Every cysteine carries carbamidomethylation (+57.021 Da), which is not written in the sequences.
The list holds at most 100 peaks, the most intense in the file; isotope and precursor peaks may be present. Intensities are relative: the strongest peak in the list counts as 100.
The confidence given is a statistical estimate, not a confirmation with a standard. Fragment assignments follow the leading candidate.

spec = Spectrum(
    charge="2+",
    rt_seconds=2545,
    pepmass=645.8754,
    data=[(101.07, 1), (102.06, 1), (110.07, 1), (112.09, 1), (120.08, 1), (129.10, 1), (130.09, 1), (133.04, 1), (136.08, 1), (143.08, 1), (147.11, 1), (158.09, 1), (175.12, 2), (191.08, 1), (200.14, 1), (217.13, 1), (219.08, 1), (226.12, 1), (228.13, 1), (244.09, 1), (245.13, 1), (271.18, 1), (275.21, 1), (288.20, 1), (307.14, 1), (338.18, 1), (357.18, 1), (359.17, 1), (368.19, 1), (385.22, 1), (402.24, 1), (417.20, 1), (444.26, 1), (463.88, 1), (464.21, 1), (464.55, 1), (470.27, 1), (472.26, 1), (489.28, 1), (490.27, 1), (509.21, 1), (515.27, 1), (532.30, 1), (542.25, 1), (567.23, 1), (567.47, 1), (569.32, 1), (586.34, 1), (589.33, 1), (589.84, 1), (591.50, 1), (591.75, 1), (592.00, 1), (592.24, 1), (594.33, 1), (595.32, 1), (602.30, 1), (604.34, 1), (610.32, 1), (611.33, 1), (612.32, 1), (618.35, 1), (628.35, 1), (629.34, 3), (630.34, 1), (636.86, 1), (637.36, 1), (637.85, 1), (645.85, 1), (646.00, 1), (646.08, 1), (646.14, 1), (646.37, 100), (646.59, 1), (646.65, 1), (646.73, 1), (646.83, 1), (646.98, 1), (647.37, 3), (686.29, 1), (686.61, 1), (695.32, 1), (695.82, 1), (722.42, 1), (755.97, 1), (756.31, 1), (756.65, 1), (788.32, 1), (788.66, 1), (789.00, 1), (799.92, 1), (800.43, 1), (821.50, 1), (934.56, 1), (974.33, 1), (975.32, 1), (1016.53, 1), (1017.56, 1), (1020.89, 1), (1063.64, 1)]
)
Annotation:
147.11 y1
275.21 y2
594.33 y5
722.42 y6
821.50 y7
934.56 y8
589.33 y10 2+
228.13 b2
357.18 b3
470.27 b4
569.32 b5
1016.53 b9
129.10 y1-H2O
130.09 y1-NH3
402.24 y7-H2O 2+
200.14 a2
636.86 parent-H2O 2+
637.36 parent-NH3 2+
102.06 E immonium
120.08 F immonium
589.84 y10 2+ isotope
ID: INELVKGFDKK, probability 90%
PTMs: none
Calculated mass: 1289.7343 Da
Precursor error: +1.5 ppm
Intensity explained: 3%
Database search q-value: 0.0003

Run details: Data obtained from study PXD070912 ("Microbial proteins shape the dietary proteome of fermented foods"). Experimental condition: material: tempeh; extract: SDS lysate, S-Trap tryptic peptides. Protease used: trypsin. The peptide ions were fragmented by HCD; the mass spectrometer was Orbitrap Exploris 480.